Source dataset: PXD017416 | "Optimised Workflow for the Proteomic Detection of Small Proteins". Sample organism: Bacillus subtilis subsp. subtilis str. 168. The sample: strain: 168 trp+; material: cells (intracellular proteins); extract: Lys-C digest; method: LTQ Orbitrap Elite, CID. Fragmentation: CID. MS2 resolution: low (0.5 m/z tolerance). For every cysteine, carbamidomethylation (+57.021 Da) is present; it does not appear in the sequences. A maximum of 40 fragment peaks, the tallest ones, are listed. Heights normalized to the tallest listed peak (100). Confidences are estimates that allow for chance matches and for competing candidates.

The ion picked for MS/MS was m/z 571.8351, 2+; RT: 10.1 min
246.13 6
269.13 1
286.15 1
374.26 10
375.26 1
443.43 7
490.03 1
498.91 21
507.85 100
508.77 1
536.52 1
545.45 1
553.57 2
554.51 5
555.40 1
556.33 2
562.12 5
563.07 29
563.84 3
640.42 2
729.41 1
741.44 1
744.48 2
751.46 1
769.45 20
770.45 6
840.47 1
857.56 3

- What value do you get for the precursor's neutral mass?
  A neutral mass of 1141.656 Da follows from (m/z − 1.00728) × 2.

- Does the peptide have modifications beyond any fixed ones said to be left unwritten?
  No, nothing to report.

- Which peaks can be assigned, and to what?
  y3 +ARK = 374.26 | y8 = 857.56 | b6 = 640.42 | b7 +E = 769.45 | b7-H2O = 751.46 | precursor-H2O++ = 563.07 | y3 iso1 = 375.26 | b7 iso1 = 770.45

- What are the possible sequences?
  ERIAVAEARK (99%)